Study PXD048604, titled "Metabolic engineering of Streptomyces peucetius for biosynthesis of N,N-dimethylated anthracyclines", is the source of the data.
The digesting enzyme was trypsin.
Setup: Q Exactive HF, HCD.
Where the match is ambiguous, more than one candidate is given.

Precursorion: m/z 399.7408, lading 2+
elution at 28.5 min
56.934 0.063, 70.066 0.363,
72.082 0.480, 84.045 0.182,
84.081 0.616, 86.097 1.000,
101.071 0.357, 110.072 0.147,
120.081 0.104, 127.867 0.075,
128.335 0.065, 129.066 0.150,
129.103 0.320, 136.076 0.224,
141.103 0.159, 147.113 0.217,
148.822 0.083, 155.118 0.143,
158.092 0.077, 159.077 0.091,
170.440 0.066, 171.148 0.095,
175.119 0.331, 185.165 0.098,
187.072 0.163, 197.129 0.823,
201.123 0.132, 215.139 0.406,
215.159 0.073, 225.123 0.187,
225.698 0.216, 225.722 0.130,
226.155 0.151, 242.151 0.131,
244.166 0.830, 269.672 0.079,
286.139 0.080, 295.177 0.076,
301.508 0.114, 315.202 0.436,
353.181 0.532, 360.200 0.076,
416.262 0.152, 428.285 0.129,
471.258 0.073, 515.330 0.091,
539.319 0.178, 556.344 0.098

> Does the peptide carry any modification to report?
No reportable modification.

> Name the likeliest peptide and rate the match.
EIQLAPK (confidence 0.98)

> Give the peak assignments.
147.113 -> y1, 244.166 -> y2, 315.202 -> y3, 428.285 -> y4, 556.344 -> y5, 129.103 -> y1-18, 226.155 -> y2-18, 539.319 -> y5-17, 225.123 -> b2-18, 353.181 -> b3-18, 215.139 -> a2, 242.151 -> IQ internal, 70.066 -> imm(P), 84.045 -> imm(E-18), 84.081 -> imm(K-17), 86.097 -> imm(L/I), 101.071 -> imm(Q)

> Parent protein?
Response regulator transcription factor (OGH68_27980, A0ABY6IFG8), residues 147 to 153.

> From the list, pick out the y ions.
y1, y2, y3, y4 and y5.

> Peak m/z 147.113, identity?
Ion: y1. m/z: 147.113. Corresponds to the last residue (K), charge 1+.

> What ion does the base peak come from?
Ion imm(L/I) is the peak at m/z 86.097: the immonium ion of leucine or isoleucine.